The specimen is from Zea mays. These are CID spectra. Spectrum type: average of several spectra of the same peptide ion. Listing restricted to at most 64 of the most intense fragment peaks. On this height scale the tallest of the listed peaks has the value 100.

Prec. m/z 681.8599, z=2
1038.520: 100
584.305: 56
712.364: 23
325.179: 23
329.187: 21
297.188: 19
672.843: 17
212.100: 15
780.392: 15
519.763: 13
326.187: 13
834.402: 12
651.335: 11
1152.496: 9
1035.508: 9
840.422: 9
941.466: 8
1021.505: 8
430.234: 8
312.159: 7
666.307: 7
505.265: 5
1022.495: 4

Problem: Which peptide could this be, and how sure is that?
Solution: PGGLPTQQPGTPGR
Conf.: 99%

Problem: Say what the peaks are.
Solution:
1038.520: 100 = y10+
584.305: 56 = y6+
712.364: 23 = y7+
325.179: 23 = b4+
329.187: 21 = y3+
297.188: 19 = a4+
672.843: 17 = parent-H2O++
212.100: 15 = b3+
780.392: 15 = unassigned
519.763: 13 = y10++
326.187: 13 = unassigned
834.402: 12 = unassigned
651.335: 11 = b7+
1152.496: 9 = unassigned
1035.508: 9 = unassigned
840.422: 9 = y8+
941.466: 8 = y9+
1021.505: 8 = unassigned
430.234: 8 = y4+
312.159: 7 = y3-NH3+
666.307: 7 = unassigned
505.265: 5 = b6-H2O+
1022.495: 4 = unassigned

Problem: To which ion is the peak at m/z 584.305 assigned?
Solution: m/z 584.305, ion y6+, the last 6 residues (PGTPGR), charge 1+.